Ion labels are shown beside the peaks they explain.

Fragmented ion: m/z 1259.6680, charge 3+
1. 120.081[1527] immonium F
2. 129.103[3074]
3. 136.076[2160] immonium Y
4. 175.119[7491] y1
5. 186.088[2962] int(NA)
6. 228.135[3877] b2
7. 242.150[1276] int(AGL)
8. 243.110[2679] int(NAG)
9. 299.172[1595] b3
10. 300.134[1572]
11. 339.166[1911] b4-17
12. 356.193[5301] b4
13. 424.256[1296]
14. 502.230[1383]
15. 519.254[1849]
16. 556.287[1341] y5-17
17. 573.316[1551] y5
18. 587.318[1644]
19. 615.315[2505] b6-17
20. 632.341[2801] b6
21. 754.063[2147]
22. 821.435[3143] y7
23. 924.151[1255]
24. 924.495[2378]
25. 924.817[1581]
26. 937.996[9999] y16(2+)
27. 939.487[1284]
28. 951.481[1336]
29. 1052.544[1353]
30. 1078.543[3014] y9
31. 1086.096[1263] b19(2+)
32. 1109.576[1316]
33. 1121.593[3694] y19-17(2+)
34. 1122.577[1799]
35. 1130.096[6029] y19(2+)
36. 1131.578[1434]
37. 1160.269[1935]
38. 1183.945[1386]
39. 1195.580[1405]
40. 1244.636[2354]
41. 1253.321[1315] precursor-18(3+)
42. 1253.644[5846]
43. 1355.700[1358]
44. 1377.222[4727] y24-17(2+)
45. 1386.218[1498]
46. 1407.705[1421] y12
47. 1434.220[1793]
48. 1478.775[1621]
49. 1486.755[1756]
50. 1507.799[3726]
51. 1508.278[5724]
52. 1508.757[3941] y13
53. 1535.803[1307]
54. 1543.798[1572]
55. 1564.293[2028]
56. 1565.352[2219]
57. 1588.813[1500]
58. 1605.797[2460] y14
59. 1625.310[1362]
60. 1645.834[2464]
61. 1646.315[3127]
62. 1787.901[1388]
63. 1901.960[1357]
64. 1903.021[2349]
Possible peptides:
  INAGLYIFNPSVIDRVELRPTSIEQETFPAMVR at M+1 - speculative, 35%
Measured neutral mass: 3775.982 Da (M+1 peak)

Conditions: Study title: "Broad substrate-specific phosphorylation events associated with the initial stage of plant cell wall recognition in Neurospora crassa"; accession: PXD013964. Taxonomy: Neurospora crassa. Experimental condition: strain: FGSC 2489; genotype: wild type; medium: Vogel's salts, pre-grown on 2% sucrose; treatment: D-galacturonic acid + L-rhamnose; dose: 1 mM each; time: 2 minute. Digest: trypsin. Measured on Q Exactive.